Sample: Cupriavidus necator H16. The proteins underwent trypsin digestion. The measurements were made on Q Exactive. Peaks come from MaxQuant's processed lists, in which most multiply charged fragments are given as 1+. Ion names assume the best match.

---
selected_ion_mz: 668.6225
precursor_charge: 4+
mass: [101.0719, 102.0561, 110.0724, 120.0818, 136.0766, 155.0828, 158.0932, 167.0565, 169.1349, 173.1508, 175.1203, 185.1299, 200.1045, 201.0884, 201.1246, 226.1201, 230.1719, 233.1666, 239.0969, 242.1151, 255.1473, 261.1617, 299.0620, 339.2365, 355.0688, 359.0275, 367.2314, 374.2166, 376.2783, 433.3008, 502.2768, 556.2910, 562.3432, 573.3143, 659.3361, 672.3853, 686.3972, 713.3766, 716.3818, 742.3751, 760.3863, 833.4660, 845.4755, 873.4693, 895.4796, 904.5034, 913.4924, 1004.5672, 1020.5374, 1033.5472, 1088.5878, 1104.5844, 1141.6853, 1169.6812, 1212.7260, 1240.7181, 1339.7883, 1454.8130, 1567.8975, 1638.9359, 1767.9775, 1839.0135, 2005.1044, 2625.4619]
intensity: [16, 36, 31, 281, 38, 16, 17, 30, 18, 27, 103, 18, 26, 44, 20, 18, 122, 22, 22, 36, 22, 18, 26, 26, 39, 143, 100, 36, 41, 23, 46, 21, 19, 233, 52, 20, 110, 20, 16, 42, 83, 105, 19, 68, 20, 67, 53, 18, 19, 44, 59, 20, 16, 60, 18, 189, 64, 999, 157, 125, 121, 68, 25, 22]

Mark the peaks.
m/z 175.1203: y1
m/z 374.2166: y3
m/z 502.2768: y4
m/z 573.3143: y5
m/z 686.3972: y6
m/z 833.4660: y7
m/z 904.5034: y8
m/z 1033.5472: y9
m/z 1104.5844: y10
m/z 716.3818: y13++
m/z 367.2314: b1
m/z 1169.6812: b9
m/z 1240.7181: b10
m/z 1339.7883: b11
m/z 1454.8130: b12
m/z 1567.8975: b13
m/z 1638.9359: b14
m/z 1767.9775: b15
m/z 1839.0135: b16
m/z 158.0932: y1-NH3
m/z 556.2910: y5-NH3
m/z 2005.1044: y19-H2O
m/z 339.2365: a1
m/z 1141.6853: a9
m/z 1212.7260: a10
m/z 155.0828: GP internal
m/z 185.1299: LA internal
m/z 200.1045: AQ internal
m/z 201.0884: AE internal
m/z 226.1201: PQ internal
m/z 233.1666: FL-CO internal
m/z 261.1617: FL internal
m/z 101.0719: Imm-Q
m/z 102.0561: Imm-E
m/z 110.0724: Imm-H
m/z 120.0818: Imm-F
m/z 230.1719: intact tag

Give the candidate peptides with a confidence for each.
[TMT6plex]-HPQGPRPAVAVDLAEAFLAQAQR 99%